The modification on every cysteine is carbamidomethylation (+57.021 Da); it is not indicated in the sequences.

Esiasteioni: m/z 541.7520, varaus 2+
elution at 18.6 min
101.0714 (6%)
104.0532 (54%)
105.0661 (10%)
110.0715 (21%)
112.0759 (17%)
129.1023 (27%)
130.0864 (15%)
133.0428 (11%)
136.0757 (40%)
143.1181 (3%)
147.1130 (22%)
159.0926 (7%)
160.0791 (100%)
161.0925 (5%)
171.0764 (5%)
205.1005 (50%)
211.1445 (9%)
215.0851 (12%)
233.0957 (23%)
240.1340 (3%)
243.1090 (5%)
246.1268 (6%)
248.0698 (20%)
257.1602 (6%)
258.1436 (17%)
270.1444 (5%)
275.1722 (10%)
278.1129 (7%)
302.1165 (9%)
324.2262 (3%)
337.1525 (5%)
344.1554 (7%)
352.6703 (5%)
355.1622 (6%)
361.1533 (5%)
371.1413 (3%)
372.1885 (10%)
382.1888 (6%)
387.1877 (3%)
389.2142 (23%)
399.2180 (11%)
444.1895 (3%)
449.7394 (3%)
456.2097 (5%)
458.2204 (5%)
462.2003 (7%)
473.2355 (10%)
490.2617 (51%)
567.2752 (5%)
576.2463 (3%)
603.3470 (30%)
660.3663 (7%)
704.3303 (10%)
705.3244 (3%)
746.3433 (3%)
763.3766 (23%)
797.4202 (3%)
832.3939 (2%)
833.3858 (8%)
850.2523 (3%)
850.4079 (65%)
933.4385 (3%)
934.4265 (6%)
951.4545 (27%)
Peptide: MTSCITNQK, probability 99%
Mods: only the fixed ones | Intensity explained: 64% | Bond coverage: 8 of 8 | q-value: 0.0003 | Residues the ladder does not order: none
Fragment annotation: {"immonium Q": 101.0714, "immonium M": 104.0532, "y1-18": 129.1023, "y1-17": 130.0864, "immonium C(cam)": 133.0428, "y1": 147.1130, "a2": 205.1005, "b2-18": 215.0851, "b2": 233.0957, "internal-NQ": 243.1090, "internal-SC": 248.0698, "y2-18": 257.1602, "y2-17": 258.1436, "y2": 275.1722, "b3-18": 302.1165, "internal-TNQ": 344.1554, "internal-SCI": 361.1533, "y3-17": 372.1885, "y6^2": 382.1888, "y3": 389.2142, "internal-TSCI": 462.2003, "y4-17": 473.2355, "y4": 490.2617, "y5": 603.3470, "y6-17": 746.3433, "y6": 763.3766, "y7-18": 832.3939, "y7-17": 833.3858, "y7": 850.4079, "y8-18": 933.4385, "y8-17": 934.4265, "y8": 951.4545}

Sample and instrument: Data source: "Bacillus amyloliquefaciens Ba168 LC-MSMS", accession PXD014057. The specimen is from Bacillus amyloliquefaciens. Sample conditions: strain: Ba168 (CGMCC 6462); material: culture supernatant proteins; medium: inorganic nitrogen medium (glucose, ammonium sulfate); time: 72 h; extract: ammonium sulfate precipitate, tryptic digest. Digested with trypsin. The instrument in this experiment was Q Exactive.